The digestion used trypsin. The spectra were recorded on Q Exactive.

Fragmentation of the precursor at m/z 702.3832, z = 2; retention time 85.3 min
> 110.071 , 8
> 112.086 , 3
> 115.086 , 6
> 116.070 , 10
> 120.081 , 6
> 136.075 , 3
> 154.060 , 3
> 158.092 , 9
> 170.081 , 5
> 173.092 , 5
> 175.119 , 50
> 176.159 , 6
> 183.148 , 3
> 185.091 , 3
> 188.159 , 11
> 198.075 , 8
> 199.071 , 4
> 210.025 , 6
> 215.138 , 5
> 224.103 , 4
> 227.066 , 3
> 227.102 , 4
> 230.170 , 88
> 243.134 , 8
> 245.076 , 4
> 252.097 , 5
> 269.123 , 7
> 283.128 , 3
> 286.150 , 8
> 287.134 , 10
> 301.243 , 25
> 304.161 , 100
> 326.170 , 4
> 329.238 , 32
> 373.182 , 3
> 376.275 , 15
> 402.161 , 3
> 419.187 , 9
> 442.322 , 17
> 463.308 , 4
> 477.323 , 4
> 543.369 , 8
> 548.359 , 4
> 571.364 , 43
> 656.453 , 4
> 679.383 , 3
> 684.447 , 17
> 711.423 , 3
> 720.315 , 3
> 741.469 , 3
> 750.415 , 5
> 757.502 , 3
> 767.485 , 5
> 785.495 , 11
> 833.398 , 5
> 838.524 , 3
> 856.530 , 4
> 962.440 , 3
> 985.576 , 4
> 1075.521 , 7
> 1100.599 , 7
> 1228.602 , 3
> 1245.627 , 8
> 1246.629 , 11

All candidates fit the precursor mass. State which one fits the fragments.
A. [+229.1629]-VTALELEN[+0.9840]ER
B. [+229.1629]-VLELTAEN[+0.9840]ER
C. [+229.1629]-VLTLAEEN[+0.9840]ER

It is B, [+229.1629]-VLELTAEN[+0.9840]ER. Count the b and y ions that match: 8 for A, 15 for B and 12 for C.

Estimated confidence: secure, 99%
Annotation: {"Imm-R-NH3": 112.086, "y1-NH3+": 158.092, "internal-TA": 173.092, "y1+": 175.119, "internal-LT": 215.138, "internal-EN[+0.9840]-H2O": 227.066, "cleaved tag": 230.170, "internal-LE": 243.134, "internal-EN[+0.9840]": 245.076, "y2-H2O+": 286.150, "y2-NH3+": 287.134, "a1+": 301.243, "y2+": 304.161, "b1+": 329.238, "y3-NH3+": 402.161, "y3+": 419.187, "b2+": 442.322, "a3+": 543.369, "b3+": 571.364, "a4+": 656.453, "b4+": 684.447, "y6+": 720.315, "a5+": 757.502, "b5-H2O+": 767.485, "b5+": 785.495, "y7+": 833.398, "b6-H2O+": 838.524, "b6+": 856.530, "y8+": 962.440, "b7+": 985.576, "y9+": 1075.521, "b8+": 1100.599}